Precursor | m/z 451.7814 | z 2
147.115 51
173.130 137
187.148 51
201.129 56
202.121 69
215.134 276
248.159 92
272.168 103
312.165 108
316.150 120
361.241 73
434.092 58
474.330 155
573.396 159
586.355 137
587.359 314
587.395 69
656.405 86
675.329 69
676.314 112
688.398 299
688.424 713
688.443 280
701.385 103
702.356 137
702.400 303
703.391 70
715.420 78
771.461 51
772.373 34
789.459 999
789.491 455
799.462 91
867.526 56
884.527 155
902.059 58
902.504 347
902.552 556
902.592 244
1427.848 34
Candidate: ITDVIITK
Est. probability: 99%
PTMs: none | Bonds covered: 7 of 7 | Source protein: STAM-binding protein A (D915_005906, A0A2H1C7W3) | Protein positions: 256-263 | Neutral mass: 901.548 Da | Order taken from the database: none
Interpreted peaks: 147.115 [y1]; 248.159 [y2]; 316.150 [int TDV]; 361.241 [y3]; 474.330 [y4]; 573.396 [y5]; 688.424 [y6]; 771.461 [y7-H2O]; 789.459 [y7]; 902.552 [p]

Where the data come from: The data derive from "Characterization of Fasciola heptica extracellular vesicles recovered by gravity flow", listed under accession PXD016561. This one is from Fasciola hepatica. Experimental condition: material: extracellular vesicles from excretory-secretory products; time: adult stage, 5 h culture; extract: gravity flow dialysis isolation. Protease for the digest: trypsin.